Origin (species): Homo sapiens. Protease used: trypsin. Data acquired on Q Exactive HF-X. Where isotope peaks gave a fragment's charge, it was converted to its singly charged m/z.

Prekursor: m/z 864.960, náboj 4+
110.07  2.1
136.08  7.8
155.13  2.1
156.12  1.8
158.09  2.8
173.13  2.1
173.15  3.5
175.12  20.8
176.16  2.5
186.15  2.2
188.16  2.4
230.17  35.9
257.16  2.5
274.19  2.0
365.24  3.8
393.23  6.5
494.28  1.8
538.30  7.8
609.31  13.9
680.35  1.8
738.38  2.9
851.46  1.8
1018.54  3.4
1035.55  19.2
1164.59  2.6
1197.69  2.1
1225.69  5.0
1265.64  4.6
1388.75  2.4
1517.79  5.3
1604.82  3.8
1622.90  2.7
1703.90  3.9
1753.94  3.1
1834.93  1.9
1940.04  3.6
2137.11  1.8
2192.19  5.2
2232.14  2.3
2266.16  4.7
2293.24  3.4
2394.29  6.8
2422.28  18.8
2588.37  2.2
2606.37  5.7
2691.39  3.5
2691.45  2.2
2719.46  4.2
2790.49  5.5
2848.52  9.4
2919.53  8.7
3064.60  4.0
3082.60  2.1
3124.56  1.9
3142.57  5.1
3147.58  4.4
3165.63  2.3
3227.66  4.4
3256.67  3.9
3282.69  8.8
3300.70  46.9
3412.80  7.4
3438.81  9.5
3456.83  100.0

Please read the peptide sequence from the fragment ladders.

Since the precursor at m/z 864.960 has charge 4+, its neutral mass is 3455.811 Da.

Series: y; read from: C-terminus; start: water plus a proton (19.018):
y1 175.12: +156.10 = R
y2 274.19: +99.07 = V
y4 538.30: +264.11 = a gap that may be T + Y (this step gives no order)
y6 738.38: +200.08 = a gap that may be A + E (this step gives no order)
y7 851.46: +113.08 = L/I
y9 1035.55: +184.09 = a gap that may be P + S (this step gives no order)
y10 1164.59: +129.04 = E
y11 1265.64: +101.05 = T
y12 1622.90: +357.26 = K(+229.16)
y13 1753.94: +131.04 = M
y15 1940.04: +186.10 = a gap that may be S + V (this step gives no order)
y17 2232.14: +292.10 = a gap that may be E + Y (this step gives no order)
y? 2848.52: +616.38 = a gap of unknown composition
y? 3064.60: +216.08 = a gap that may be D + T, or E + S (this step gives no order)
From the final y ion to the full peptide (MH+): 392.22 = Y with the terminal +229.16

Reading from the N-terminal end, the b series starts at a proton (1.007):
b1 393.23: +392.22 = Y with the terminal +229.16
b2 494.28: +101.05 = T
b3 609.31: +115.03 = D
b4 680.35: +71.04 = A
b? 1225.69: +545.34 = a gap of unknown composition
b? 1388.75: +163.06 = Y
b? 1517.79: +129.04 = E
b? 1604.82: +87.03 = S
b? 1703.90: +99.08 = V
b? 1834.93: +131.03 = M
b? 2192.19: +357.26 = K(+229.16)
b? 2293.24: +101.05 = T
b? 2422.28: +129.04 = E
b? 2606.37: +184.09 = a gap that may be P + S (this step gives no order)
b? 2719.46: +113.09 = L/I
b? 2790.49: +71.03 = A
b? 2919.53: +129.04 = E
b? 3082.60: +163.07 = Y
The gap from the last b ion to the whole peptide (MH+, less water) is 356.21, which corresponds to a gap of unknown composition

Between the cleavages of b 3082.60 and y 274.19, by the precursor mass: 101.04 = T

Partial sequence: [+229.1629]-YTDA[545.34 Da]YESVMK[+229.1629]TE[184.09 Da]LAEYTVR. Each L may be isoleucine.

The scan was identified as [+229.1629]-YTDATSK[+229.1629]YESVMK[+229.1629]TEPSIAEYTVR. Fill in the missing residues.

545.34 Da is TSK[+229.1629], whose residues add up to 545.338.
184.09 Da is PS, whose residues add up to 184.085.
Whole peptide: calculated 3455.810 Da, measured 3455.811.

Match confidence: 0.99
Annotation: 136.08 imm(Y), 158.09 y1-NH3, 175.12 y1, 230.17 intact tag, 257.16 y2-NH3, 274.19 y2, 365.24 a1, 393.23 b1, 494.28 b2, 538.30 y4, 609.31 b3, 680.35 b4, 738.38 y6, 851.46 y7, 1035.55 y9, 1164.59 y10, 1197.69 a7, 1225.69 b7, 1265.64 y11, 1388.75 b8, 1517.79 b9, 1604.82 b10, 1622.90 y12, 1703.90 b11, 1753.94 y13, 1834.93 b12, 1940.04 y15, 2192.19 b13, 2232.14 y17, 2293.24 b14, 2394.29 a15, 2422.28 b15, 2588.37 b17-H2O, 2606.37 b17, 2691.45 a18, 2719.46 b18, 2790.49 b19, 2848.52 y21, 2919.53 b20, 3064.60 y23, 3082.60 b21, 3165.63 b22-H2O, 3282.69 b23, 3456.83 parent